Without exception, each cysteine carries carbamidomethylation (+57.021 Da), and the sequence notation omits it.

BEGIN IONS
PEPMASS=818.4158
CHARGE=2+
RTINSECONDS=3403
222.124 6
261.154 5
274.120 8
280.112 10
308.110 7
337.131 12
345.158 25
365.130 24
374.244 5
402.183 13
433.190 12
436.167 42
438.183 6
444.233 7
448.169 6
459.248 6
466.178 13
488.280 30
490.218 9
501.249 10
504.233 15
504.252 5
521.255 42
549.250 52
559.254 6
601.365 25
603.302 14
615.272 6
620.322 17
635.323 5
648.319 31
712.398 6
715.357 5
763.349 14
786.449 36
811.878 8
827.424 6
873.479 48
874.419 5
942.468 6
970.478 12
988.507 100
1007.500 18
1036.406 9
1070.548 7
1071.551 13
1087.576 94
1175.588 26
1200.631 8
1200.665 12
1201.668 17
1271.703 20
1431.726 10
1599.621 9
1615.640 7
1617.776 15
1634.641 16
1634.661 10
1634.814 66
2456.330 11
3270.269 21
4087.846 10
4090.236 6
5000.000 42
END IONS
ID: FGCALVDSGQLNLNK
How sure: very strong, 99%
Other candidates: none
Molecular formula: C70H114N20O23S
Theoretical neutral mass: 1634.8086 Da
Intensity explained: 59%
Neutral mass: 1634.817 Da
Order not shown by the fragments: F1-G2, G9-Q10, N14-K15
Ion assignments: {"y2": 261.154, "a3": 337.131, "int CAL": 345.158, "b3": 365.130, "y3": 374.244, "int GCAL": 402.183, "b4": 436.167, "y4": 488.280, "a5": 521.255, "b5": 549.250, "y5": 601.365, "a6": 620.322, "b6": 648.319, "y6-NH3": 712.398, "b7": 763.349, "y7": 786.449, "y8": 873.479, "y9": 988.507, "y10-NH3": 1070.548, "y10": 1087.576, "y11": 1200.665, "y11 isotope": 1201.668, "y12": 1271.703, "y13": 1431.726}

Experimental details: organism=Adineta vaga. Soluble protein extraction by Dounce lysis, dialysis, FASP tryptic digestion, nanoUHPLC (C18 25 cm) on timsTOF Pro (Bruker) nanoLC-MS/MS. Protein cleavage by trypsin. Instrument = timsTOF Pro.